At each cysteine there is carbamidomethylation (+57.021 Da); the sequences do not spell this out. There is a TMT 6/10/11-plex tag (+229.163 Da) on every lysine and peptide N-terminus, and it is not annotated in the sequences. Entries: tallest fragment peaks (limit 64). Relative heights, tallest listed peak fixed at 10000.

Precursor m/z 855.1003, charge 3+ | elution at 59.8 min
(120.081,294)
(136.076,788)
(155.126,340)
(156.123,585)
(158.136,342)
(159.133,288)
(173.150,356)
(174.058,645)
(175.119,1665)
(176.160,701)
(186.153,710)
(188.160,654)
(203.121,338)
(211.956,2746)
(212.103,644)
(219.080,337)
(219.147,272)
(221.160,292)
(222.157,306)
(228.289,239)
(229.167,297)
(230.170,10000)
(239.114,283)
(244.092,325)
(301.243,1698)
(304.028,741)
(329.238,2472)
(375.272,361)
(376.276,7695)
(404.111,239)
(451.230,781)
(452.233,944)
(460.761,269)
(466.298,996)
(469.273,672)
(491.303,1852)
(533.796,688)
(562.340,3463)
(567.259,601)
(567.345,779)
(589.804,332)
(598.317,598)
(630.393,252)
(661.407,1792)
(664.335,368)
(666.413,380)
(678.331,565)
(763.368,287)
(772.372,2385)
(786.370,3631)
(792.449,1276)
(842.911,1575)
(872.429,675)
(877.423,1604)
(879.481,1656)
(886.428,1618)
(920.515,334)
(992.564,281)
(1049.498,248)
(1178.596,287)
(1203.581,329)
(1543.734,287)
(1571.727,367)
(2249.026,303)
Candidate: VHTVRDEECSELSMVADK
Confidence in the match: 99%
Molecular formula: C101[13C]8H181N27[15N]2O37S2 | Monoisotopic mass: 2562.2824 Da | Explained intensity: 69% | Cleavages seen: 15 of 17 | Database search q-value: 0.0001 | Precursor neutral mass: 2562.279 Da | Order not fixed by the main ion series: R5-D6, S10-E11
Assigned peaks:
* 219.080 = internal SM
* 230.170 = whole tag
* 239.114 = internal HT
* 301.243 = a1
* 329.238 = b1
* 376.276 = y1
* 460.761 = b6-NH3++
* 466.298 = b2
* 469.273 = b6++
* 491.303 = y2
* 533.796 = b7++
* 562.340 = y3
* 567.345 = b3
* 589.804 = b8-NH3++
* 598.317 = b8++
* 661.407 = y4
* 666.413 = b4
* 678.331 = b9++
* 786.370 = b11++
* 792.449 = y5
* 842.911 = b12++
* 877.423 = b13-H2O++
* 879.481 = y6
* 886.428 = b13++
* 920.515 = b6-NH3
* 992.564 = y7
* 1049.498 = y16++
* 1178.596 = b8-NH3
* 1543.734 = a11
* 1571.727 = b11

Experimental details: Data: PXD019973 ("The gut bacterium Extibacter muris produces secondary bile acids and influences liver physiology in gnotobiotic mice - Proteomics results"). The sample under study is from Mus musculus. The sample: material: liver. Protease used: trypsin. Note that the instrument was Q Exactive HF.